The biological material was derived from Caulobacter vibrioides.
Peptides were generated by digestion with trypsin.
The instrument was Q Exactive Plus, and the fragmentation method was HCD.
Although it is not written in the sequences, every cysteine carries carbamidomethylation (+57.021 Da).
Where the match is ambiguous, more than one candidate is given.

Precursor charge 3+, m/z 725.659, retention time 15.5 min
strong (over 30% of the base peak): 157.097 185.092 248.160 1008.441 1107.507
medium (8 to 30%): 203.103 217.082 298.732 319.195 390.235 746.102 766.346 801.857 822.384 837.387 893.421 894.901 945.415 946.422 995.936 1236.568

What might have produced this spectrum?
SPTTDAAASHEVDASESEAATK
How sure: secure

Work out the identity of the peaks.
248.160 y2 +TK, 319.195 y3 +A, 390.235 y4 +A, 822.384 y8, 893.421 y9 +A, 1008.441 y10 +D, 1107.507 y11 +V, 1236.568 y12 +E, 766.346 y15^2+ +ASH, 801.857 y16^2+ +A, 837.387 y17^2+ +A, 894.901 y18^2+ +D, 945.415 y19^2+ +T, 995.936 y20^2+ +T, 185.092 b2 +SP, 157.097 a2, 203.103 internal TT, 217.082 internal TD

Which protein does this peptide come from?
TetR-family transcriptional regulator (CCNA_02161, A0A0H3C9Q1), residues 2 to 23.